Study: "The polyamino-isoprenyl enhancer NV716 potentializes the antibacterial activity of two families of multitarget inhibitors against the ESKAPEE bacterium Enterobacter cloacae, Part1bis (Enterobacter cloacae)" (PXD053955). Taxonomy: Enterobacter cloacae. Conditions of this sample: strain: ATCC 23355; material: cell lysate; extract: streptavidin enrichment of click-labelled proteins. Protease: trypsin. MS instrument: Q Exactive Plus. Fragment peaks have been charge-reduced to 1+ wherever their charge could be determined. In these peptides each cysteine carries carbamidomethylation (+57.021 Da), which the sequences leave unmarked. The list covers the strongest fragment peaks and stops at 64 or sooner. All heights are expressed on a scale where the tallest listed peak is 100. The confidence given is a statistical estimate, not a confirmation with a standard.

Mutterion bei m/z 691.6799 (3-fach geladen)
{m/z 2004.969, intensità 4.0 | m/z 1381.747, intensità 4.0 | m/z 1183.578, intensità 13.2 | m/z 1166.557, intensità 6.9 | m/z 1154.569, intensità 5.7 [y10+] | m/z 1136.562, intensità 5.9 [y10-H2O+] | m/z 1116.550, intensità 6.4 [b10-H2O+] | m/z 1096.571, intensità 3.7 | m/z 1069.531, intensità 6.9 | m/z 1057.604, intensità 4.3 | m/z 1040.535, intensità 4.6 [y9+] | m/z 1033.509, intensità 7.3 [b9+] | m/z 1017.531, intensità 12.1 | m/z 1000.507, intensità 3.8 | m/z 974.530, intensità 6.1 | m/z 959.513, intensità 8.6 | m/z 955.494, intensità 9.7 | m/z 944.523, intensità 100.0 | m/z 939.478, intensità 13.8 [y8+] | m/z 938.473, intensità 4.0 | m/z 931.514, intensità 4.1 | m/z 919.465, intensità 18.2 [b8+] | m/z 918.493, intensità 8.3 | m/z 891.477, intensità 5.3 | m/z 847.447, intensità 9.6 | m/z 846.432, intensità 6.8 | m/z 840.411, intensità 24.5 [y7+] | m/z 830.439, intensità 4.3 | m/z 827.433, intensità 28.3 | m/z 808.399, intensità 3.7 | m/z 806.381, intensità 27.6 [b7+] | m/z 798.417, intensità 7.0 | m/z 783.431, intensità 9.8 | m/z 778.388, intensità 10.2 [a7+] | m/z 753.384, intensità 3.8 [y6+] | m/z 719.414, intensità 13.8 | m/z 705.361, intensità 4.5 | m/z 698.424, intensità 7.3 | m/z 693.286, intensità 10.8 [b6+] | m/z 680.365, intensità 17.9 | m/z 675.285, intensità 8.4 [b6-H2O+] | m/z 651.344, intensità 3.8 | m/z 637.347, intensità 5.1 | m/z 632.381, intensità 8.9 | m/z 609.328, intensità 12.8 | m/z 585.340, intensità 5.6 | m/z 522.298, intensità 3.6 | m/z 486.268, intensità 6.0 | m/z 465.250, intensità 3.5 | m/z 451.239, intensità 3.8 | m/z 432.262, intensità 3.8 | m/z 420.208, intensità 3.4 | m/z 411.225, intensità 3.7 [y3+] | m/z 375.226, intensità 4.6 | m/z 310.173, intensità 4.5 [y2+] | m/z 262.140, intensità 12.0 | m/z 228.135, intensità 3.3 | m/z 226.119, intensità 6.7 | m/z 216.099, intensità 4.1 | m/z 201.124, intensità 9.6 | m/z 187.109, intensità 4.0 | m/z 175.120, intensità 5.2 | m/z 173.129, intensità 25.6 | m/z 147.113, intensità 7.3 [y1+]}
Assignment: RGNDYSILNTVSDNLTYK (0.50); or RGNDYSLLNTVSDNLTYK (0.50)
Neutral mass: 2072.018 Da